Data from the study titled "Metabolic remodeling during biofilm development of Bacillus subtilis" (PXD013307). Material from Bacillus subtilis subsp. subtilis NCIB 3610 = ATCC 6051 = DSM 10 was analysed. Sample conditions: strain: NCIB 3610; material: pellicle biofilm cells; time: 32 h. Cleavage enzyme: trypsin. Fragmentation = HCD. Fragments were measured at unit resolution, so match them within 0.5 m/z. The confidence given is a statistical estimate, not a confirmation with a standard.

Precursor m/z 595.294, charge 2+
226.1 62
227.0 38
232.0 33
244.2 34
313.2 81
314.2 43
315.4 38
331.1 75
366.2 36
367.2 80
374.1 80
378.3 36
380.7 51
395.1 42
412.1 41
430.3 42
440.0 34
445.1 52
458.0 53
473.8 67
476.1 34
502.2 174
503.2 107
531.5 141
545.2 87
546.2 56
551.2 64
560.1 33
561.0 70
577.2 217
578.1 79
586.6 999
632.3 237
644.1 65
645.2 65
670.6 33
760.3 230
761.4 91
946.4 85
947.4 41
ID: QDSVKEEAQR [99%]
Calculated monoisotopic mass: 1188.5735 Da; Matched intensity: 61%; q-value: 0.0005; Protein: Small ribosomal subunit protein uS2 (rpsB, P21464); Location: 77-86; Termini: one end was not made by the enzyme; Order taken from the database: A8-R10
Identified fragments: 586.6 (precursor-H2O++); 632.3 (y(5)+); 760.3 (y(6)+); 531.5 (y(9)++); 503.2 (y(4)+); 761.4 (y(6)+ 13C); 946.4 (y(8)+); 313.2 (b(3)-H2O+); 374.1 (y(3)+); 331.1 (b(3)+); 473.8 (y(8)++); 226.1 (b(2)-H2O+); 380.7 (y(6)++); 412.1 (b(4)-H2O+); 947.4 (y(8)+ 13C)